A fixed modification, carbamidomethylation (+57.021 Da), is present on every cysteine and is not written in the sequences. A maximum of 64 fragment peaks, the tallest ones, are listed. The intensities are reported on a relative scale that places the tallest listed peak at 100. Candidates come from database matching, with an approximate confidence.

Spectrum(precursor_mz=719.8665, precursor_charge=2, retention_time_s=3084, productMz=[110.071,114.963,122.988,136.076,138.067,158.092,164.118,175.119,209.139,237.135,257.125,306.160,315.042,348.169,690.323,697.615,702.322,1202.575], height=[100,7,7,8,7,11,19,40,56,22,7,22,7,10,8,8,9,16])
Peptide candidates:
  HVEQLMQQQAAR 0.60
Precursor neutral mass: 1437.718 Da
Fragment ions:
m/z 110.07: imm H
m/z 158.09: y1-NH3
m/z 175.12: y1
m/z 209.14: a2
m/z 237.14: b2
m/z 257.13: int. QQ
m/z 348.17: b3-H2O
m/z 1202.58: y10

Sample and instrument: Sample origin: Chlamydomonas reinhardtii. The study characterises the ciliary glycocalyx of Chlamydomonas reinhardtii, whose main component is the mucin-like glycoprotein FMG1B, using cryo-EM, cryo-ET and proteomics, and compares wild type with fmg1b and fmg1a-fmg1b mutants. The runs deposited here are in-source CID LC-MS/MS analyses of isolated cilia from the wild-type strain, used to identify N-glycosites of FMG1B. Sample details: strain: M32; genotype: wild type; material: isolated cilia. Digestion protease: trypsin. Peptides were fragmented with HCD and the spectra were recorded on Q Exactive HF.